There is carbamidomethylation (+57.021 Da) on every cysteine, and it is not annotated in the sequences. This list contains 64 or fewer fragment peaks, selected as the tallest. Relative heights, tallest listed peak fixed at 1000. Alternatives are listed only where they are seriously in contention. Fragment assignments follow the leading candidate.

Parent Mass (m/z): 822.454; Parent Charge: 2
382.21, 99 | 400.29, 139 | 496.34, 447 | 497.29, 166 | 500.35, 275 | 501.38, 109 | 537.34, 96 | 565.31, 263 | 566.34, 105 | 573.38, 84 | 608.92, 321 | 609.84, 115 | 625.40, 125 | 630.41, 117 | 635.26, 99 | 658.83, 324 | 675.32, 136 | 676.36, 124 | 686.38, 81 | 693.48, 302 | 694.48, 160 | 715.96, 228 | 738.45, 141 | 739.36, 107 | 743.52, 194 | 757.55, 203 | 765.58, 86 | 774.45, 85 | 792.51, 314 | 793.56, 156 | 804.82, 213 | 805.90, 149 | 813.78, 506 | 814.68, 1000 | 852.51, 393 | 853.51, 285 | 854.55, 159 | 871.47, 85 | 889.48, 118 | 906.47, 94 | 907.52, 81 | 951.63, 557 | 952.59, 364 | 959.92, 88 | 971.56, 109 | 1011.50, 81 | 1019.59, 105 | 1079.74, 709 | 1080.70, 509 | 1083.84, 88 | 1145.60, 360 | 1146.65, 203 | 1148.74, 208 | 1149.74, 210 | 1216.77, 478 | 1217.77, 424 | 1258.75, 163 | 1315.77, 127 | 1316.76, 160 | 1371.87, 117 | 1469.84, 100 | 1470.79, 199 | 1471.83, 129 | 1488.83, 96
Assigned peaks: 400.29 (a(5)+), 496.34 (y(4)+), 497.29 (y(4)+ M+1), 537.34 (a(6)+), 565.31 (b(6)+), 566.34 (b(6)+ M+1), 608.92 (y(10)++), 625.40 (y(5)+), 658.83 (y(11)++), 693.48 (b(7)+), 694.48 (b(7)+ M+1), 738.45 (y(6)+), 743.52 (y(13)++), 774.45 (b(8)-H2O+), 792.51 (b(8)+), 793.56 (b(8)+ M+1), 813.78 (prec-H2O++), 852.51 (y(7)+), 889.48 (b(9)-NH3+), 906.47 (b(9)+), 951.63 (y(8)+), 952.59 (y(8)+ M+1), 1019.59 (b(10)+), 1079.74 (y(9)+), 1080.70 (y(9)+ M+1), 1148.74 (b(11)+), 1216.77 (y(10)+), 1217.77 (y(10)+ M+1), 1315.77 (y(11)+), 1469.84 (b(14)+)
ID: GTGIVHQVNLEHLAR (prob. 99%)
Mods: none
Calculated mass: 1642.8903 Da
Share of listed intensity explained: 58%
Backbone bonds with an ion: 10 of 14
Protein match: Aconitate hydratase (acnA, U1GJL3)
Position in protein: 171-185
Species: Cutibacterium granulosum
Neutral mass: 1642.893 Da
Cleavage: one end was not made by the enzyme
Residues the ladder does not order: G1-T2, G3-I4, H12-A14

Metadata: Sample origin: Cutibacterium granulosum DSM 20700. Cleavage enzyme: trypsin. The peptide ions were fragmented by CID; the mass spectrometer was Orbitrap Fusion Lumos. Expect fragment mass errors of up to 0.5 m/z.